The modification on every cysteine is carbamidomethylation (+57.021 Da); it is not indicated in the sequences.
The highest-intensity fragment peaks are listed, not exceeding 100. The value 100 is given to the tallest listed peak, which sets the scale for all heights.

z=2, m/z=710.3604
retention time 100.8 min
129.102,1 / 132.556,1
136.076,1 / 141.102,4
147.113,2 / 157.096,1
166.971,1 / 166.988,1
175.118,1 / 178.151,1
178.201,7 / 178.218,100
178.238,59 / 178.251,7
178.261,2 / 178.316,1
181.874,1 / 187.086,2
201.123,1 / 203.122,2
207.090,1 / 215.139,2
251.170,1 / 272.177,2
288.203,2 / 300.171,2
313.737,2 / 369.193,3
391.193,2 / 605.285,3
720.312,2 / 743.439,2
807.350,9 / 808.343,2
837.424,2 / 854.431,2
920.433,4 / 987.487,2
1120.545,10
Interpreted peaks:
175.118 y1 +R
391.193 y3 +ES
605.285 y5 +VD
720.312 y6 +D
807.350 y7 +S
920.433 y8 +I
1120.545 y10 +SL
300.171 b2 +LW
369.193 b3-H2O
272.177 a2
First choice: LWSLISDVDESR
Confidence: 90%
Modified residues: none
Theoretical neutral mass: 1418.7042 Da
Bond coverage: 7 of 11
Neutral mass: 1418.706 Da
Termini: one end was not made by the enzyme
Order not fixed by the main ion series: L1-W2, S3-L4, V8-D9, E10-S11

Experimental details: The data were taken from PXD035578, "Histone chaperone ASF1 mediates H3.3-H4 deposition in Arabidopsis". Organism of origin: Arabidopsis thaliana. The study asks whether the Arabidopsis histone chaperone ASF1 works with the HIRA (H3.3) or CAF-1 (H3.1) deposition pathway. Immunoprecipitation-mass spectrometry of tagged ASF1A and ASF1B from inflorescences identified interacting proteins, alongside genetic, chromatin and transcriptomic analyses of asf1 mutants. The peptides result from digestion with trypsin. Method used for fragmentation: HCD.